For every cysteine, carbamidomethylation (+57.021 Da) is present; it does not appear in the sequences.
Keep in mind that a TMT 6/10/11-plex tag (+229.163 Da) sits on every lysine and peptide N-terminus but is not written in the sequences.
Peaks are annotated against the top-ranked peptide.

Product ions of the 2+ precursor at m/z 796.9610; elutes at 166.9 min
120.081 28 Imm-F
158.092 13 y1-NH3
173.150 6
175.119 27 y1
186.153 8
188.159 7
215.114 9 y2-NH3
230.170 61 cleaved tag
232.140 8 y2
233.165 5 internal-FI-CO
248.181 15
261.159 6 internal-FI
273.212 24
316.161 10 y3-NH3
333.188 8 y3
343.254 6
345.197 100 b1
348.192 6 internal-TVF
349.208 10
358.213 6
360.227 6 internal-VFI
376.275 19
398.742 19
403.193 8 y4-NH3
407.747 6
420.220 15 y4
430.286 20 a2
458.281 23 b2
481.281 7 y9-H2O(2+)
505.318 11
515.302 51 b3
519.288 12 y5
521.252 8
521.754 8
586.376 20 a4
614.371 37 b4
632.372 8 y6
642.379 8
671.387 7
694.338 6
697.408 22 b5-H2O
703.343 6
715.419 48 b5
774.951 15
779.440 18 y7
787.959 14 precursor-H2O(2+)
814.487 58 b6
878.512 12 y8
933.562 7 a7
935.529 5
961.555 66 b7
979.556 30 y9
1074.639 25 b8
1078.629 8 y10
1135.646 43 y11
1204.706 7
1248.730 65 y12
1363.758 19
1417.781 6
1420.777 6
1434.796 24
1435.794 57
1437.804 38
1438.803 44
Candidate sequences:
- DLGVTVFIVSTGR (prob. 0.99)
PTMs: only the fixed ones; Calculated monoisotopic mass: 1591.9136 Da; Precursor mass error: -3.9 ppm; Share of listed intensity explained: 69%; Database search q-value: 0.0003; Source protein: von Willebrand factor A domain-containing protein 1 (VWA1, Q6PCB0); Protein's organism: Homo sapiens; Measured neutral mass: 1591.907 Da

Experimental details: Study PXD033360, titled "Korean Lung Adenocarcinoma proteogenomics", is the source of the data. organism=Homo sapiens. Sample conditions: material: lung tissue; clinical group: never-smoker lung adenocarcinoma without EGFR or ALK alteration; extract: tryptic peptides, high-pH reversed-phase fraction, global proteome; fraction: 20. The proteins were cleaved with trypsin. Measured on Q Exactive (HCD).